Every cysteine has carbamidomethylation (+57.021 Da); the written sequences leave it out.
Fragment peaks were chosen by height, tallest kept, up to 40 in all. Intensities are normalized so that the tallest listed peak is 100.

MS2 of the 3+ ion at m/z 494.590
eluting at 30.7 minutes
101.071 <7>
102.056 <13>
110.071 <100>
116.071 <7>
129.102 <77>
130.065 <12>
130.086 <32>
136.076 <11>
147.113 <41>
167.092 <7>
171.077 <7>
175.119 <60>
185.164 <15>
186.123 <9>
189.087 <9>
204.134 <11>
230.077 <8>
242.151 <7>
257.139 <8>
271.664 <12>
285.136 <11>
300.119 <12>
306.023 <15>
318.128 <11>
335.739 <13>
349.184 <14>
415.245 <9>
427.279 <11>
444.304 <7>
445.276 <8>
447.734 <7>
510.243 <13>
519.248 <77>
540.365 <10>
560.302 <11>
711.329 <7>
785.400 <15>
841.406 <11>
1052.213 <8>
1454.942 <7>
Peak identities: 101.071 immonium Q, 110.071 immonium H, 129.102 y1-18, 130.086 y1-17, 147.113 y1, 186.123 y2-18, 204.134 y2, 242.151 int LQ, 349.184 y6^2, 445.276 y4, 510.243 b9-18^2, 519.248 b9^2, 560.302 y5, 785.400 b7, 841.406 y8
Top candidate: LRNWASGHDLQGK
Match probability: 99%
PTMs: none
Chemical formula: C64H100N22O19
Calculated mass: 1480.7535 Da
Explained intensity: 59%
Cleavages seen: 6 of 12
From protein: NADH dehydrogenase [ubiquinone] 1 alpha subcomplex subunit 7 (NDUFA7, O95182)
Species: Homo sapiens
Neutral mass: 1480.748 Da

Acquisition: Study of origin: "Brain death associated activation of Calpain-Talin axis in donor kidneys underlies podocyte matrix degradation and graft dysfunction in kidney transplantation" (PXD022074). Organism: Homo sapiens. Conditions of this sample: run type: fraction series; material: kidney cortex biopsy, pooled; fraction: gel slice 22. Digestion protease: trypsin. The instrument in this experiment was Q Exactive HF.